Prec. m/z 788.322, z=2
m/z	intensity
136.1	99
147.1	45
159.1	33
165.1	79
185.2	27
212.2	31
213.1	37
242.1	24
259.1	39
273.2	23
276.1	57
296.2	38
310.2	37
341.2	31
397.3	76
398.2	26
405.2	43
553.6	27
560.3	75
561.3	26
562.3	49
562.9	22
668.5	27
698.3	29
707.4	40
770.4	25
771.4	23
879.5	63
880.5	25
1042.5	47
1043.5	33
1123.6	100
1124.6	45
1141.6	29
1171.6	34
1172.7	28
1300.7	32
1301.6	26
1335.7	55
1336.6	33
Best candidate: M[+15.9949]QEEYGDFYSYK [near certain, 99%]
Elemental formula: C71H94N14O25S
Theoretical neutral mass: 1574.6235 Da
Share of listed intensity explained: 52%
Bonds covered: 9 of 11
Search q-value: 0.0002
Precursor neutral mass: 1574.629 Da
Order taken from the database: M1-Q2, G6-D7
Fragment ions:
136.1	99	Y immonium
147.1	45	y1
159.1	33	?
165.1	79	?
185.2	27	?
212.2	31	?
213.1	37	?
242.1	24	?
259.1	39	b2-NH3
273.2	23	?
276.1	57	b2
296.2	38	?
310.2	37	y2
341.2	31	?
397.3	76	y3
398.2	26	y3 M+1
405.2	43	b3
553.6	27	?
560.3	75	y4
561.3	26	y4 M+1
562.3	49	?
562.9	22	?
668.5	27	?
698.3	29	?
707.4	40	y5
770.4	25	?
771.4	23	?
879.5	63	y7
880.5	25	y7 M+1
1042.5	47	y8
1043.5	33	y8 M+1
1123.6	100	?
1124.6	45	?
1141.6	29	?
1171.6	34	y9
1172.7	28	y9 M+1
1300.7	32	y10
1301.6	26	y10 M+1
1335.7	55	?
1336.6	33	?

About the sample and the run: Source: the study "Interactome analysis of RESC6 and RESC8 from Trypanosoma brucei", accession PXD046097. The biological source of the sample is Trypanosoma brucei. The sample: strain: procyclic form 29-13; material: mitochondrial extract; extract: streptavidin pulldown of biotinylated proteins; genotype: RESC8-TurboID, RESC14 RNAi. Digest: trypsin. Spectra from Orbitrap Fusion Lumos, fragmentation method HCD. Expect fragment mass errors of up to 0.5 m/z.